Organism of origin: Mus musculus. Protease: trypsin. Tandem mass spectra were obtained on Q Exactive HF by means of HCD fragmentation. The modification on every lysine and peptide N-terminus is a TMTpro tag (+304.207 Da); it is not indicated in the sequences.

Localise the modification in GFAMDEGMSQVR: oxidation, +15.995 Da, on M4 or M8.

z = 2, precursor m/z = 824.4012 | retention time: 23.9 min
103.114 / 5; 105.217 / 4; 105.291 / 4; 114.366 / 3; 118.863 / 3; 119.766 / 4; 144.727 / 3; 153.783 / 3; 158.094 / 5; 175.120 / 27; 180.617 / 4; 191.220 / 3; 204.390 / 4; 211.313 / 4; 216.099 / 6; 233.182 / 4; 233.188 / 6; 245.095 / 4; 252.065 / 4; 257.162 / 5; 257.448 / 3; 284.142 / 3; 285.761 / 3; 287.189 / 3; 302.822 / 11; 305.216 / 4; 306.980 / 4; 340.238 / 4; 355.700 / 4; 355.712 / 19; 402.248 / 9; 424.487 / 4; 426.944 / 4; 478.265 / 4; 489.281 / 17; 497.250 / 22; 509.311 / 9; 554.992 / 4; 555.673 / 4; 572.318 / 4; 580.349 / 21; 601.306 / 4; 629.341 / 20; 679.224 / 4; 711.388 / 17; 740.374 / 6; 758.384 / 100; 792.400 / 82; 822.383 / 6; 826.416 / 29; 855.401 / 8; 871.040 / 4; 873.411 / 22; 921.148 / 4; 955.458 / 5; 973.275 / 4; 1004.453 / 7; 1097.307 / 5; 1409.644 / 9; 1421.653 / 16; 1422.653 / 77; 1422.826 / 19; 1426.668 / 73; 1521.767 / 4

Putting the modification on M8 matches b4 at 711.388, y7 at 822.383 and b5 at 826.416; putting it on M4 does not. The site turns out to be M8: GFAMDEGM[Oxidation]SQVR.

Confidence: secure
Peak labels:
175.120,y1
402.248,y3
489.281,y4
822.383,y7
509.311,b2
580.349,b3
711.388,b4
826.416,b5
955.458,b6
158.094,y1-NH3
257.162,y2-NH3
572.318,y5-CH4SO
629.341,y6-CH4SO
758.384,y7-CH4SO
873.411,y8-CH4SO
1004.453,y9-CH4SO
792.400,precursor-CH4SO^2+
305.216,tag ion